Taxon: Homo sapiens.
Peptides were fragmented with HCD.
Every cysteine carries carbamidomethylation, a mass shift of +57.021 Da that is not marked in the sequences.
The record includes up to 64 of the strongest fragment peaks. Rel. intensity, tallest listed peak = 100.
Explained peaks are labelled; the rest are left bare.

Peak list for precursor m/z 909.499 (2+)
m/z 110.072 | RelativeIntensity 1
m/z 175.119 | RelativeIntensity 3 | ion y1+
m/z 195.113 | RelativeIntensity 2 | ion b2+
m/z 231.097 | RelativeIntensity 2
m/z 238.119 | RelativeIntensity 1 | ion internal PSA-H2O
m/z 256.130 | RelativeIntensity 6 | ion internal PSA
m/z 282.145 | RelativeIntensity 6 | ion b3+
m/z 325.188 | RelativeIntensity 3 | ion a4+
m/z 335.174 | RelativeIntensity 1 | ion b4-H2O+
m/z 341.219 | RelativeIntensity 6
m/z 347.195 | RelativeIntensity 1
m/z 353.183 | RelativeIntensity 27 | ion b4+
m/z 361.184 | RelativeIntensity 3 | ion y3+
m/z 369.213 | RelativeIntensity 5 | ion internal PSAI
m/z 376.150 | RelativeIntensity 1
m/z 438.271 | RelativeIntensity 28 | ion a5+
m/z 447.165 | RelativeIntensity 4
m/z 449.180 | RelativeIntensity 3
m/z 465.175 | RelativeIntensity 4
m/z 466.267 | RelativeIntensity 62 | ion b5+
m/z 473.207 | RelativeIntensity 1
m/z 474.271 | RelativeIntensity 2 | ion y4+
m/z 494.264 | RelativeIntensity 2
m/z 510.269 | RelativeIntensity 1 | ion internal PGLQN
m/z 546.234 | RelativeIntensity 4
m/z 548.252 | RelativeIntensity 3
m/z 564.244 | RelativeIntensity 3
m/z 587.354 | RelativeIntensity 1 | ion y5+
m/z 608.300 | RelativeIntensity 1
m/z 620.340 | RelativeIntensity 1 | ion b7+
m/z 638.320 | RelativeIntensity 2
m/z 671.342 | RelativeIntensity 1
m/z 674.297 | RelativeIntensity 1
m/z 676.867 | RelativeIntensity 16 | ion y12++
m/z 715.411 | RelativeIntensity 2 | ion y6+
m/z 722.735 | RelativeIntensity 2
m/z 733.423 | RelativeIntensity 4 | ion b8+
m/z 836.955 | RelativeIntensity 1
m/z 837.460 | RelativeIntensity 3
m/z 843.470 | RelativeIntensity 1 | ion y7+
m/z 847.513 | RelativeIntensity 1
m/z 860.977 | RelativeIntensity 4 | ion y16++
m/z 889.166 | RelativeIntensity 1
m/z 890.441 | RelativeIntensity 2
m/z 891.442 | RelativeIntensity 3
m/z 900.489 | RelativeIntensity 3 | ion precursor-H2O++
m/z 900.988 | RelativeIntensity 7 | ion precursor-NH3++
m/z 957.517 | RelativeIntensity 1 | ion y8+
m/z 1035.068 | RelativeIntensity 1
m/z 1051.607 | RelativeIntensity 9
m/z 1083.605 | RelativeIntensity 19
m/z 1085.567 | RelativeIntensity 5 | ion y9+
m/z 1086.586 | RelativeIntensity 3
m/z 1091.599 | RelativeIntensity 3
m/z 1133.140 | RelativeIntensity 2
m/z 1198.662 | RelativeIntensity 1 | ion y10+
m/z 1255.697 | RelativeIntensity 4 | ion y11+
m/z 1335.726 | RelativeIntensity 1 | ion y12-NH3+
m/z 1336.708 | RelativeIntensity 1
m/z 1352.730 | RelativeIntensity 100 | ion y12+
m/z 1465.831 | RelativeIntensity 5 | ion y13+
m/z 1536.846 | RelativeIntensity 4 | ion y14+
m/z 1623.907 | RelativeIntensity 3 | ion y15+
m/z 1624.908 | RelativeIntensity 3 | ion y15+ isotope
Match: PPSAIPGLQNQQLLGER
Confidence: confident, 99%
Elemental formula: C79H132N24O25; Calculated monoisotopic mass: 1816.9795 Da; Share of listed intensity explained: 78%; Cleavages seen: 15 of 16; Taxon: Homo sapiens; Measured neutral mass: 1816.983 Da